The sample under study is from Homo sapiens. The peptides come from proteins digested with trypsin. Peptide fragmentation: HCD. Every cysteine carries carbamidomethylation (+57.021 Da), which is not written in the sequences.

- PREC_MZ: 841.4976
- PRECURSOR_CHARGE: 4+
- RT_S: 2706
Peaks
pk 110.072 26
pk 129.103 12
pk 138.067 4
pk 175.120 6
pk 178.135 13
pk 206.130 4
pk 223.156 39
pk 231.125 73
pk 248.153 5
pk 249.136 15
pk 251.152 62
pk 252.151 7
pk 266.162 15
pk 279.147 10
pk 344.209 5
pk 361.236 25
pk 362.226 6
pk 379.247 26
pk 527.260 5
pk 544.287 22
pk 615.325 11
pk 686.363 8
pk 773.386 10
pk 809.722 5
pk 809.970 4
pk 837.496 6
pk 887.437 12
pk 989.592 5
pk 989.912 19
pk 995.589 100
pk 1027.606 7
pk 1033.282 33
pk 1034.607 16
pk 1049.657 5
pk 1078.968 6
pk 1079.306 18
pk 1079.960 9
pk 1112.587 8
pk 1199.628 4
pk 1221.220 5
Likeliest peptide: KHLPASYLYRVVLLRLKLSPKNSAAPSGQR
Chance of being right: 0.90
Modifications: none
Backbone bonds with an ion: 11 of 29
Protein's organism: Homo sapiens
Observed mass: 3361.961 Da
Peaks accounted for: 110.072 [H immonium] | 175.120 [y1+] | 223.156 [int. HL-CO] | 248.153 [b2-H2O+] | 249.136 [b2-NH3+] | 251.152 [int. HL] | 266.162 [b2+] | 361.236 [b3-H2O+] | 379.247 [b3+] | 527.260 [y5-NH3+] | 544.287 [y5+] | 615.325 [y6+] | 686.363 [y7+] | 773.386 [y8+] | 887.437 [y9+] | 995.589 [y27+++] | 1033.282 [y28+++] | 1078.968 [y29+++] | 1079.306 [y29+++ M+1] | 1112.587 [y11+] | 1199.628 [y12+]